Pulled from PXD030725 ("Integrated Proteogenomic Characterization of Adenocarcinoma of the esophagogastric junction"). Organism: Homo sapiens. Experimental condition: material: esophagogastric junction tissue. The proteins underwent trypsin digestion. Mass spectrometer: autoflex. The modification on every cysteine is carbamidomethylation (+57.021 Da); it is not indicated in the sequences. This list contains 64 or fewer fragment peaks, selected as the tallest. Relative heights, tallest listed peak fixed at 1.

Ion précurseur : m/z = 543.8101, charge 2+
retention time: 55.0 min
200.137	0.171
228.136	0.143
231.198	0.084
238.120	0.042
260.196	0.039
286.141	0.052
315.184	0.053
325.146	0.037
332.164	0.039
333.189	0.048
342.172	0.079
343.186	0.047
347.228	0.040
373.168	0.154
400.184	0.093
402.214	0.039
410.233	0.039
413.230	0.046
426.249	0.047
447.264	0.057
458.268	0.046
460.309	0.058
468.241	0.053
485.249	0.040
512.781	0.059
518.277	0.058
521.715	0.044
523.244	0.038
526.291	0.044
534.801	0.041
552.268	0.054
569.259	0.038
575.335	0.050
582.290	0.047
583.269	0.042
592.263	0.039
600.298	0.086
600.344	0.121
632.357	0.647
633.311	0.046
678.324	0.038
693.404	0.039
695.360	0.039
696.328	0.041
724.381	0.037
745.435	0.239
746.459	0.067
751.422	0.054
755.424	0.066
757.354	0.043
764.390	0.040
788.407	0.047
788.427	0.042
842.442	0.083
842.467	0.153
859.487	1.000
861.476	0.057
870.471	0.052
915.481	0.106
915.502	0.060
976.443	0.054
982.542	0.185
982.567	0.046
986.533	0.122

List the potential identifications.
NINIGDISIK
Match confidence: firm
Other contenders: -

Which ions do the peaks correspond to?
260.196	y2
347.228	y3
460.309	y4
575.335	y5
632.357	y6
745.435	y7
859.487	y8
228.136	b2
342.172	b3
842.467	y8-17
325.146	b3-17
200.137	a2
534.801	precursor-18^2
286.141	internal IGD
373.168	internal GDIS

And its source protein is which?
AP-3 complex subunit sigma-1 (AP3S1, Q92572), residues 176 to 185.